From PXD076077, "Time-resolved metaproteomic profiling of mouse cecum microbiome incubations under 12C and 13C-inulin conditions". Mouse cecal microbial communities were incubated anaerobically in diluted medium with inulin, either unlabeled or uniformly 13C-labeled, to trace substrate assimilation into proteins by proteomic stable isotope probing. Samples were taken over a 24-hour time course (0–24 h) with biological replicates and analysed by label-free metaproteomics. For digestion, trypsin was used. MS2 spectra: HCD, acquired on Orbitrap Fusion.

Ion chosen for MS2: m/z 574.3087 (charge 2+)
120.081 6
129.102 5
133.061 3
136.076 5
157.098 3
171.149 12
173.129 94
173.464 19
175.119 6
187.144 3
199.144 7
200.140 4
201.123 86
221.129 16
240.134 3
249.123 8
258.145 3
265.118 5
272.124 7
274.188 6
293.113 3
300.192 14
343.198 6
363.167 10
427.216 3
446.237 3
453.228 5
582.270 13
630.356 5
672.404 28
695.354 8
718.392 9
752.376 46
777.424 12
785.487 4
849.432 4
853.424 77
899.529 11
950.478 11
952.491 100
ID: VDGVFALGDVR
Reliability: good, 90%
PTMs: none
Molecular formula: C51H82N14O16
Theoretical neutral mass: 1146.6033 Da
Mass error: -0.4 ppm
Precursor neutral mass: 1146.603 Da
Residues whose order the peaks leave open: V1-G3, A6-L7, G8-D9
Ion assignments:
immonium F: 120.081
y1: 175.119
b3: 272.124
y2: 274.188
y4: 446.237
y6: 630.356
y7: 777.424